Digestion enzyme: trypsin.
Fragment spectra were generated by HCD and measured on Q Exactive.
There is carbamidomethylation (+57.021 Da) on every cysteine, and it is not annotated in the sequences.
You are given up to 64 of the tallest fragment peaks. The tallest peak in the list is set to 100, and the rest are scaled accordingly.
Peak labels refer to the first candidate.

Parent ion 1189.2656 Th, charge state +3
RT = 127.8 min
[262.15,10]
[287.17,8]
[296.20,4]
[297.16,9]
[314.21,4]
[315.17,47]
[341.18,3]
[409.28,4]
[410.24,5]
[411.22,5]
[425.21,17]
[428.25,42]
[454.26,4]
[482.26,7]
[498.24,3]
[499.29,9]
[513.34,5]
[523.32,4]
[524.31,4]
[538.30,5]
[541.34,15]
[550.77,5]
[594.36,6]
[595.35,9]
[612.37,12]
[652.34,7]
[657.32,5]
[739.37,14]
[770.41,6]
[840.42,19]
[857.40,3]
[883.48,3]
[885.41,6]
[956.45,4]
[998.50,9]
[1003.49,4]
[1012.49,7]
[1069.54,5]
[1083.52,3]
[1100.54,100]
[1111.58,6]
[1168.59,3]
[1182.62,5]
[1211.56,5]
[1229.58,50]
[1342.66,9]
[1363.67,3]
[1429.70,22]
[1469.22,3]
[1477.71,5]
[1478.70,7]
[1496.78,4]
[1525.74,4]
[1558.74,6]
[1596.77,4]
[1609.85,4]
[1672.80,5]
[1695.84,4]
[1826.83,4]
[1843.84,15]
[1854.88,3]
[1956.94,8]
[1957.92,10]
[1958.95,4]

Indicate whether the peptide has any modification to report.
None to report.

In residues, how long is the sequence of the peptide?
It has 33 residues.

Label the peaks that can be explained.
262.15 y2 +SR | 425.21 y3 +Y | 538.30 y4 +I | 652.34 y5 +N | 739.37 y6 +S | 840.42 y7 +T | 1003.49 y8 +Y | 1100.54 y9 +P | 550.77 y9 2+ | 1229.58 y10 +E | 1342.66 y11 +I | 1429.70 y12 +S | 1558.74 y13 +E | 1843.84 y16 +GNN | 1956.94 y17 +L | 1363.67 y25 2+ | 1477.71 y27 2+ +PM | 315.17 b3 +NSL | 428.25 b4 +L | 541.34 b5 +I | 612.37 b6 +A | 1496.78 b15 | 1609.85 b16 +I | 1083.52 y9-NH3 | 1211.56 y10-H2O | 885.41 y15-NH3 2+ | 1826.83 y16-NH3 | 297.16 b3-H2O | 410.24 b4-H2O | 411.22 b4-NH3 | 523.32 b5-H2O | 524.31 b5-NH3 | 594.36 b6-H2O | 595.35 b6-NH3 | 287.17 a3 | 513.34 a5 | 296.20 int(SLL-H2O) | 314.21 int(SLL) | 498.24 int(PMPTA)

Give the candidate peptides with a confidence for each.
NSLLIAPMPTASTAQILGNNESIEPYTSNIYSR
Confidence: very high, 99%
Alternative assignments: none

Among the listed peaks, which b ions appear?
b3, b4, b5, b6, b15 and b16.